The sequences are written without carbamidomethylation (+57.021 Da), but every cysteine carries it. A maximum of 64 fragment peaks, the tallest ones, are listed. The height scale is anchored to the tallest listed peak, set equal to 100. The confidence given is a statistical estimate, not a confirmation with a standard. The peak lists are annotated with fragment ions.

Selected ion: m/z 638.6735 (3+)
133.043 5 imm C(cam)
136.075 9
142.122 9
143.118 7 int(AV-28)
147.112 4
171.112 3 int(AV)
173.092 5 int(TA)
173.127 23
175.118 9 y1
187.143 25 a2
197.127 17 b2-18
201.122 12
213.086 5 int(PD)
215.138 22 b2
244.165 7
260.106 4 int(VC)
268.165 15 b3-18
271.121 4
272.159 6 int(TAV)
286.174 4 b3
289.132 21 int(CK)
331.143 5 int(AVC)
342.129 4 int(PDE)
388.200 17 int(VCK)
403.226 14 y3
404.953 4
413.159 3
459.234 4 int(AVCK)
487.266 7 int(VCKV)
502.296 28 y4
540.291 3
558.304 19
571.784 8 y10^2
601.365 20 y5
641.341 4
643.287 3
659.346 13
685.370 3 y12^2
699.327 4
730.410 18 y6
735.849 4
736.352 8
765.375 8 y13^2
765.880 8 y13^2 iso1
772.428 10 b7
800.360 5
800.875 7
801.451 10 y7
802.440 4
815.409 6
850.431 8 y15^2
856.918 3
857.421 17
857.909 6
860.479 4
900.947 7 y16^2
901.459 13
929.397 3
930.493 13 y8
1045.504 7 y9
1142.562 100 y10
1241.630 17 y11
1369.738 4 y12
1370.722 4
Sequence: ITAVCKVPDEAEVVVER
Certainty: 0.99
Also possible: n/a
PTMs: only the fixed ones
Cleavages seen: 15 of 16
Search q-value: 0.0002
Protein match: Protein-glutamine gamma-glutamyltransferase E (Tgm3, Q08189)
Location: 572-588
Neutral mass: 1912.999 Da
Residues the ladder does not order: V15-E16

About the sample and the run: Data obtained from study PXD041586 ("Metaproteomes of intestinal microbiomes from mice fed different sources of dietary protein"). The sample: strain: C57BL/6J; material: feces; treatment: 20% casein protein diet. Proteins were digested with trypsin. Fragmentation was carried out by HCD, with Q Exactive HF as the instrument.